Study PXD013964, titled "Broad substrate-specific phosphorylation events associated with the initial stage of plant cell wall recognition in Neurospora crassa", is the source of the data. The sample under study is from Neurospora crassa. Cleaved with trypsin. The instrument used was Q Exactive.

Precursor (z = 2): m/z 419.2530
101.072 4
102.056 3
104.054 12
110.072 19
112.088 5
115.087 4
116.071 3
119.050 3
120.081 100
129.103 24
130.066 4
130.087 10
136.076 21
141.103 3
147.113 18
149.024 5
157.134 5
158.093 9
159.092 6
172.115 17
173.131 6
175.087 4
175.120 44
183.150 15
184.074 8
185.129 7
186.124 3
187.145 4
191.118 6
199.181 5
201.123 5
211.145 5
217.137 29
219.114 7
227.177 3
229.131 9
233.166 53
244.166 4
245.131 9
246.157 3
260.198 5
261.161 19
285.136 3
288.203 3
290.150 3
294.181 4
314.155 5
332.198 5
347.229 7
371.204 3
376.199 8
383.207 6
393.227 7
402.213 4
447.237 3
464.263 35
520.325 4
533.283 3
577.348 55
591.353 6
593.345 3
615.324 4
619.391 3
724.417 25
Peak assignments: 112.088 R-NH3 immonium, 120.081 F immonium, 157.134 internal IA-CO, 158.093 y_1-NH3, 175.120 y_1, 185.129 internal IA, 191.118 internal AF-CO, 219.114 internal AF, 229.131 y_2-NH3, 233.166 a_2, 246.157 y_2, 261.161 b_2, 290.150 internal AFA, 332.198 internal FIA, 376.199 y_3-NH3, 393.227 y_3, 447.237 y_4-NH3, 464.263 y_4, 577.348 y_5, 724.417 y_6
Top hit: IFIAFAR (prob. 0.99)
Molecular formula: C42H64N10O8 | Calculated monoisotopic mass: 836.4909 Da | Matched intensity: 56% | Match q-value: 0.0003 | Protein match: Pre-mRNA-splicing factor clf-1 (clf-1, Q7SGD2) | Position in protein: 249-255 | Neutral mass: 836.491 Da | Order taken from the database: none